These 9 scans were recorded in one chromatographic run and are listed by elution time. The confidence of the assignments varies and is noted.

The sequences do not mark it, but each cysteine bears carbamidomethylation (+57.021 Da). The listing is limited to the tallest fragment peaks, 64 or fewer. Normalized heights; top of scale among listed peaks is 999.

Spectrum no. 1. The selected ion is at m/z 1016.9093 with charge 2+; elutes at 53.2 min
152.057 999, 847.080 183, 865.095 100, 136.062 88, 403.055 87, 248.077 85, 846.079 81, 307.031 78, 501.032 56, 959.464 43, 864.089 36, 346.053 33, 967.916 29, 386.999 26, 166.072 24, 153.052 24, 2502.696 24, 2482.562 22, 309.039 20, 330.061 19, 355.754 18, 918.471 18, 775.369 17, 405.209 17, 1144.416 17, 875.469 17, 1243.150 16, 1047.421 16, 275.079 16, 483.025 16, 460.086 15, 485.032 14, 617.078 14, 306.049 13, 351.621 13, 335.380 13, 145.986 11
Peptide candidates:
- NCSASTSQAS[Phospho]PSPCITER	possible, 45%
- NCSASTS[Phospho]QASPSPCITER	unlikely, 5%
Same sequence; the site is what is uncertain.
Observed mass: 2031.804 Da
Marked peaks for the leading candidate:
405.209: y3
775.369: y6
959.464: y8
275.079: b2
967.916: parent-H3PO4^2

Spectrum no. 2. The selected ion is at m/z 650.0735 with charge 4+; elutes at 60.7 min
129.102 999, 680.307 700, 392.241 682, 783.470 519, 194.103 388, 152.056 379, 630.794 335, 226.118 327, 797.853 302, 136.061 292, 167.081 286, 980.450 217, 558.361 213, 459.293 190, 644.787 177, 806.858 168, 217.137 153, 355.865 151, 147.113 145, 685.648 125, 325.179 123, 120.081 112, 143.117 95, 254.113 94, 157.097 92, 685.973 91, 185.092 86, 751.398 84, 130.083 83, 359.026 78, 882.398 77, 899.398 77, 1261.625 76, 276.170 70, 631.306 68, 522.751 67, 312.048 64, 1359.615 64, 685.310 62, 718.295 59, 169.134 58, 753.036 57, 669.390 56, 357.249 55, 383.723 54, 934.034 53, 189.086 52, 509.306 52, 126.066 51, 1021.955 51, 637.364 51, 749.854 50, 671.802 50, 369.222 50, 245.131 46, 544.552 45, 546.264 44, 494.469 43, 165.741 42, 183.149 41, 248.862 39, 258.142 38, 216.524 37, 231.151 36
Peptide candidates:
- T[Phospho]DSQSVRHSPIAPSSPSPQVLAQK	unlikely, 35%
- TDSQSVRHS[Phospho]PIAPSSPSPQVLAQK	unlikely, 30%
- TDS[Phospho]QSVRHSPIAPSSPSPQVLAQK	unlikely, 15%
- TDSQS[Phospho]VRHSPIAPSSPSPQVLAQK	unlikely, 10%
Same sequence; the site is what is uncertain.
Observed mass: 2596.265 Da
Marked peaks for the leading candidate:
147.113: y1
459.293: y4
558.361: y5
783.470: y7
392.241: y7^2
644.787: b11^2
1359.615: b12
680.307: b12^2
129.102: y1-H2O
258.142: y2-NH3
669.390: y6-NH3
383.723: y7-NH3^2
980.450: b9-H3PO4
1261.625: b12-H3PO4
806.858: b15-H2O^2
899.398: b17-NH3^2
509.306: PQVLA internal
637.364: PQVLAQ internal

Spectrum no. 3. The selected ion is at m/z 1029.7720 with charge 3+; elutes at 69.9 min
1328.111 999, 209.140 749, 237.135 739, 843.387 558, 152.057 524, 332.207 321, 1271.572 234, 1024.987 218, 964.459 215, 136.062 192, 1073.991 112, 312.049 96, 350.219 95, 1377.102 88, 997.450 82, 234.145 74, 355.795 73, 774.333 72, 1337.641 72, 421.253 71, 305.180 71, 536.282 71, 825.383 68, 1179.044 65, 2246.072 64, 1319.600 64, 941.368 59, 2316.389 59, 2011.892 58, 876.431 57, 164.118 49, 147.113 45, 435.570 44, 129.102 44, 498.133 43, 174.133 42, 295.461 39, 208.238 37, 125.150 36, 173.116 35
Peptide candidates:
- HVIADQEVMETNRVES[Phospho]VEPS[Phospho]ENEASK	probable, 85%
Cleavages seen: 9 of 25; Observed mass: 3086.294 Da
Marked peaks:
147.113: y1
234.145: y2
305.180: y3
941.368: y8
237.135: b2
350.219: b3
421.253: b4
536.282: b5
876.431: b15^2
1073.991: b18^2
129.102: y1-H2O
843.387: y8-H3PO4
1377.102: y24-H3PO4^2
332.207: b3-H2O
1024.987: b18-H3PO4^2
209.140: a2

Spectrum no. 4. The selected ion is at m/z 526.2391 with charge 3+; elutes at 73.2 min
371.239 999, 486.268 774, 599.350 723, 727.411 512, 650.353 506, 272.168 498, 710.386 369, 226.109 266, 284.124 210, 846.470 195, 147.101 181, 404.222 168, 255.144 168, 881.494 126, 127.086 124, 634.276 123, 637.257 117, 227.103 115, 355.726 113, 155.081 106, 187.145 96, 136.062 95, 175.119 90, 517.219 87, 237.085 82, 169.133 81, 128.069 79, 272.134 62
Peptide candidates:
- SS[Phospho]SAGPEGPQLDVPR	unlikely, 35%
- S[Phospho]SSAGPEGPQLDVPR	unlikely, 30%
- SSS[Phospho]AGPEGPQLDVPR	unlikely, 30%
Same sequence; the site is what is uncertain.
Observed mass: 1575.695 Da
Marked peaks for the leading candidate:
175.119: y1
272.168: y2
371.239: y3
486.268: y4
599.350: y5
727.411: y6
881.494: y8
255.144: y2-NH3
710.386: y6-NH3
404.222: y7-NH3^2
127.086: GP-CO internal
155.081: GP internal
227.103: PE internal
284.124: GPE internal
650.353: PQLDVP internal

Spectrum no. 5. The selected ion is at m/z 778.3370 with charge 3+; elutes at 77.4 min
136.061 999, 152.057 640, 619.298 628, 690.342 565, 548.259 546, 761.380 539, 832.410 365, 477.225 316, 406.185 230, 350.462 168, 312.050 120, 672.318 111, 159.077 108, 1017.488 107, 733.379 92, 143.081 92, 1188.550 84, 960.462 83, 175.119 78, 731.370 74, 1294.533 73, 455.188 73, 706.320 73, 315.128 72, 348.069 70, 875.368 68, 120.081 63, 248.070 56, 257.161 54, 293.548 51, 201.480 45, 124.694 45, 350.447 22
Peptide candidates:
- SAASSSVSFS[Phospho]PGGGGGGAAAAAAAACR	possible, 50%
- SAAS[Phospho]SSVSFSPGGGGGGAAAAAAAACR	unlikely, 10%
- SAASS[Phospho]SVSFSPGGGGGGAAAAAAAACR	unlikely, 10%
- SAASSS[Phospho]VSFSPGGGGGGAAAAAAAACR	unlikely, 10%
Same sequence; the site is what is uncertain.
Observed mass: 2331.989 Da
Marked peaks for the leading candidate:
175.119: y1
406.185: y3
477.225: y4
548.259: y5
619.298: y6
690.342: y7
761.380: y8
832.410: y9
960.462: y11
1017.488: y12
1188.550: y15
159.077: b2
706.320: y18-H3PO4^2
143.081: AA internal
120.081: imm F

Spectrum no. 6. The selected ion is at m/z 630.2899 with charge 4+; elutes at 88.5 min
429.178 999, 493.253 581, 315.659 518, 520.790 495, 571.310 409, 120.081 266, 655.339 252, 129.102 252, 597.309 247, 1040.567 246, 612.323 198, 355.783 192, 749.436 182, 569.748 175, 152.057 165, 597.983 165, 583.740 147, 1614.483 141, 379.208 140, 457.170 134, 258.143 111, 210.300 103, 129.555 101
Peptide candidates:
- [Gln->pyro-Glu]-QES[Phospho]FEAEKDHITPSLLHNGFR	probable, 90%
Cleavages seen: 7 of 20; Observed mass: 2517.130 Da
Marked peaks:
379.208: y3
493.253: y4
315.659: y5^2
1040.567: y9
520.790: y9^2
571.310: y10^2
612.323: y16^3
655.339: y17^3
457.170: b4-H3PO4
583.740: b10-H3PO4^2
258.143: EK internal
120.081: imm F

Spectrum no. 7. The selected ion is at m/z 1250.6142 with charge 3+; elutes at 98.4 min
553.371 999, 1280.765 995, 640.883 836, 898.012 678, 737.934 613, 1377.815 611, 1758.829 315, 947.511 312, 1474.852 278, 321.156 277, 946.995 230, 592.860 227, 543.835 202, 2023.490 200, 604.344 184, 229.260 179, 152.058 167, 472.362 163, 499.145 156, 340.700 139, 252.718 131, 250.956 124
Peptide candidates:
- KPSKYPLCSADAAVS[Phospho]TTPPGS[Phospho]PPPPPPLPEPPVLK	unlikely, 20%
- KPSKYPLCSADAAVSTT[Phospho]PPGS[Phospho]PPPPPPLPEPPVLK	unlikely, 15%
- KPSKYPLCS[Phospho]ADAAVSTTPPGS[Phospho]PPPPPPLPEPPVLK	unlikely, 15%
- KPSKYPLCSADAAVST[Phospho]TPPGS[Phospho]PPPPPPLPEPPVLK	unlikely, 5%
Same sequence; the site is what is uncertain.
Observed mass: 3748.821 Da
Marked peaks for the leading candidate:
553.371: y5
543.835: y10^2
1280.765: y12
640.883: y12^2
1377.815: y13
1474.852: y14
737.934: y14^2
946.995: y18^2
604.344: b5
898.012: y18-H3PO4^2

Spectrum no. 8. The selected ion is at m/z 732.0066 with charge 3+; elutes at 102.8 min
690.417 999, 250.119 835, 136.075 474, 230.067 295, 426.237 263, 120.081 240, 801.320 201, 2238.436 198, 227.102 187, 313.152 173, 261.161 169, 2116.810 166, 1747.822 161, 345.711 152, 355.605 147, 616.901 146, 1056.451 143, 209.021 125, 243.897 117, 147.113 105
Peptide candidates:
- NY[Phospho]DSKIPENSEFPFVSLK	possible, 45%
- NYDS[Phospho]KIPENSEFPFVSLK	unlikely, 10%
Same sequence; the site is what is uncertain.
Observed mass: 2192.998 Da
Marked peaks for the leading candidate:
147.113: y1
690.417: y6
345.711: y6^2
801.320: b6
227.102: PE internal
120.081: imm F
136.075: imm Y

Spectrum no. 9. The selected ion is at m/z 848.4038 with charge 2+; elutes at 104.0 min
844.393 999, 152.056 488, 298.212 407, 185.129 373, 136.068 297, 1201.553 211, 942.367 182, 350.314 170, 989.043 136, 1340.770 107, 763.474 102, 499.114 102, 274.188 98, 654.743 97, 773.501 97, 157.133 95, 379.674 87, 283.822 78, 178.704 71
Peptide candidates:
- AILVDLEPGTMDS[Phospho]VR	likely, 70%
- AILVDLEPGT[Phospho]MDSVR	unlikely, 20%
Same sequence; the site is what is uncertain.
Observed mass: 1694.793 Da
Marked peaks for the leading candidate:
274.188: y2
942.367: y8
185.129: b2
298.212: b3
844.393: y8-H3PO4
1201.553: y11-H3PO4
157.133: a2

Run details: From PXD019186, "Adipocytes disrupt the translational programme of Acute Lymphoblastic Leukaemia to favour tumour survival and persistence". The sample is from Homo sapiens. Experimental condition: strain: Nalm-6; material: leukaemia cells isolated from co-culture; health: acute lymphoblastic leukaemia; medium: RPMI 1640 with 10% FBS; extract: phosphopeptides (TiO2 enrichment). The peptides come from proteins digested with trypsin. Note that the instrument was Q Exactive.